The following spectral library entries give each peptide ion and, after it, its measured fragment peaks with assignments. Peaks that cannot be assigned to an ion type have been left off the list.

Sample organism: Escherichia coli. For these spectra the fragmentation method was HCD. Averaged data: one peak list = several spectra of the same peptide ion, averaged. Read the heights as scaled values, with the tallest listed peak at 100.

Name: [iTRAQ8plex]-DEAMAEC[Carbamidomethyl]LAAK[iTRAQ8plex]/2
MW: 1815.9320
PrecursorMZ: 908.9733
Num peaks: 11
305.212 52 intact tag
420.239 100 b1
451.318 72 y1
522.356 30 y2
549.284 48 b2
593.393 19 y3
620.324 53 b3
751.360 41 b4
822.400 30 b5
951.438 32 b6
1111.475 27 b7
Posterior probability: 99%

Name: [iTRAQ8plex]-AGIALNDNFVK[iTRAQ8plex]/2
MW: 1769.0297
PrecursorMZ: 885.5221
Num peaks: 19
305.211 39 intact tag
376.248 95 b1
433.270 80 b2
451.318 100 y1
518.360 33 a3
546.355 64 b3
550.387 25 y2
617.393 63 b4
697.455 12 y3
730.478 30 b5
811.499 23 y4
844.522 15 b6
959.550 28 b7
1040.569 16 y6
1073.591 24 b8
1220.657 25 b9
1224.692 14 y8
1319.722 19 b10
1394.795 13 y10
Posterior probability: 99%